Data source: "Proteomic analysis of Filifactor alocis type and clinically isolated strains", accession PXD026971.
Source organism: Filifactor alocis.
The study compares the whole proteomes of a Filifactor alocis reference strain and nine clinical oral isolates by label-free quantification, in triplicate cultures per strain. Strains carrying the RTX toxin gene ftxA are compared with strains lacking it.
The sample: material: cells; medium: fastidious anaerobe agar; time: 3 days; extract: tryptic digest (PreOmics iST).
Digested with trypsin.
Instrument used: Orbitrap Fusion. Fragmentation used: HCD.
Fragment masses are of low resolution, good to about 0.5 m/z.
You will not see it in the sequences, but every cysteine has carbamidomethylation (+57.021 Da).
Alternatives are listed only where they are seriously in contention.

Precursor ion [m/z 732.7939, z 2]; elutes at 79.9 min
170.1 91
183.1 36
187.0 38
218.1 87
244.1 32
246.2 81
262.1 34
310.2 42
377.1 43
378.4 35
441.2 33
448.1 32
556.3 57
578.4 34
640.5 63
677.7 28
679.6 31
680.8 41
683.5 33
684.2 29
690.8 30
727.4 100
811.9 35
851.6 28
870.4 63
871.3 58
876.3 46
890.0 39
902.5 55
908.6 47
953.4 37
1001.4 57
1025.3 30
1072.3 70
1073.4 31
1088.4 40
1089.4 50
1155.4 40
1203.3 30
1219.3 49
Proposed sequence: NMMAM[Oxidation]WQDMYK
Estimated confidence: 0.90
Other contenders: NM[Oxidation]MAMWQDMYK, 0.05
The doubt is over which residue is modified.
Modifications: oxidation on M5
Calculated monoisotopic mass: 1463.5706 Da
Precursor error: +1.8 ppm
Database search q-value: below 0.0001
Measured neutral mass: 1463.573 Da
Fragment matches (top candidate):
- 218.1: a2
- 246.2: b2
- 310.2: y2
- 377.1: b3
- 441.2: y3
- 448.1: b4
- 556.3: y4
- 684.2: y5
- 870.4: y6
- 1088.4: y8
- 1155.4: b9
- 1219.3: y9